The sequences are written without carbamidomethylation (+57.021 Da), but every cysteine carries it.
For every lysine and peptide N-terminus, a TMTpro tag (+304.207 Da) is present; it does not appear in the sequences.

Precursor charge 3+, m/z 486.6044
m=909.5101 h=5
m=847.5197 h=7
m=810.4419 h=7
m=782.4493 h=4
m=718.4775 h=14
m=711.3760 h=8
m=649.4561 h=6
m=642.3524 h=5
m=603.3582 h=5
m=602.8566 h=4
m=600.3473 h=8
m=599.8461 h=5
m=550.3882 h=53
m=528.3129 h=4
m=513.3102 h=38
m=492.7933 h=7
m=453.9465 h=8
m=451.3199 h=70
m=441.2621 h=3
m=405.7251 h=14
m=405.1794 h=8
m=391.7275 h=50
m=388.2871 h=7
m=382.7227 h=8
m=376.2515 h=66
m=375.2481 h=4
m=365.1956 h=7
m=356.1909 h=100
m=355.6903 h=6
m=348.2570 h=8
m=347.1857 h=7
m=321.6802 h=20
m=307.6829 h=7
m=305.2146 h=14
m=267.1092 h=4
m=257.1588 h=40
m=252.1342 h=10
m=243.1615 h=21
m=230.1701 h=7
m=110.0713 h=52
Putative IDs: {"AHES(+79.97)VVK": "99%"}
Mods: phosphorylation on S4
Precursor error: -1.5 ppm
Backbone bonds with an ion: 6 of 6
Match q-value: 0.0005
From protein: Cytochrome c oxidase subunit 4 isoform 1, mitochondrial (COX4I1, P13073)
Species: Homo sapiens
Residues the ladder does not order: none
Fragment matches: 110.0713 is imm H | 257.1588 is b2^2+ | 267.1092 is HE internal | 305.2146 is tag ion | 321.6802 is b3^2+ | 348.2570 is a1 | 356.1909 is b4-H3PO4^2+ | 376.2515 is b1 | 405.1794 is b4^2+ | 405.7251 is b5-H3PO4^2+ | 451.3199 is y1 | 453.9465 is p-H3PO4^3+ | 492.7933 is y6-H3PO4^2+ | 513.3102 is b2 | 550.3882 is y2 | 642.3524 is b3 | 649.4561 is y3 | 711.3760 is b4-H3PO4 | 718.4775 is y4-H3PO4 | 810.4419 is b5-H3PO4 | 847.5197 is y5-H3PO4 | 909.5101 is b6-H3PO4

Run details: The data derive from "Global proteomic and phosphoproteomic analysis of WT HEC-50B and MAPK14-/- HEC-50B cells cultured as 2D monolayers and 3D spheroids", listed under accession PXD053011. Sample: Homo sapiens. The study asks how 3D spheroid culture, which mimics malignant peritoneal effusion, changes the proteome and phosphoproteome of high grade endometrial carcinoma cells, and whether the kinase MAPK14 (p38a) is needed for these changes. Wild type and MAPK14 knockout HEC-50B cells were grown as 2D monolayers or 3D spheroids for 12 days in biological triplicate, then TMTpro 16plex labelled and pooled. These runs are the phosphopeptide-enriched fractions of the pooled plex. Conditions of this sample: strain: HEC-50B; material: cells; time: 12 days culture; extract: phosphopeptides (Fe-NTA enrichment); mixed conditions: wild type and MAPK14 knockout, 2D monolayer and 3D spheroid; fraction: 1. Enzyme: trypsin. These are HCD spectra acquired on Orbitrap Exploris 480.